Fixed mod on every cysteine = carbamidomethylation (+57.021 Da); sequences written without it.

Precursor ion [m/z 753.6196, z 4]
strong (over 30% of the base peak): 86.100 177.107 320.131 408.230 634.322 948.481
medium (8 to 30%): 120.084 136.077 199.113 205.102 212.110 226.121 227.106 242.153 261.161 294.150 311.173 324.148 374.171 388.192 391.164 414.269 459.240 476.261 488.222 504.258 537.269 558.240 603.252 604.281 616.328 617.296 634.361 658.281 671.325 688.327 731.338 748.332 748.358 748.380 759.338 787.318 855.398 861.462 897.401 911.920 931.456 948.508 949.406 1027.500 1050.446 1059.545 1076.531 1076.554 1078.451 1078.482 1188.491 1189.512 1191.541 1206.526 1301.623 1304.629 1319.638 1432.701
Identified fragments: 634.322 [y5], 408.230 [y3], 948.481 [y8], 748.358 [y6], 120.084 [imm. F], 861.462 [y7], 391.164 [b4], 261.161 [y2], 1189.512 [b10], 617.296 [y5-17], 1076.531 [y9], 931.456 [y8-17], 537.269 [y4], 374.171 [int(PEF)], 136.077 [imm. Y], 911.920 [b15^2], 731.338 [y6-17]
Top candidate: GFDALQYQEHLDYEIIQSLNPEFNK
Est. probability: 90%
Chemical formula: C137H199N33O44
Theoretical neutral mass: 3010.4349 Da
Share of listed intensity explained: 34%
Protein match: RNA cytidine acetyltransferase (NAT10, Q9H0A0)
Residues: 329-353
Observed mass: 3010.449 Da
Residues the ladder does not order: G1-A4, L5-H10, L11-I15, N24-K25

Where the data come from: The sample under study is from Homo sapiens. Sample conditions: strain: 585A1 induced pluripotent stem cell line; material: cells. Digestion enzyme: trypsin. Recorded on TripleTOF 5600.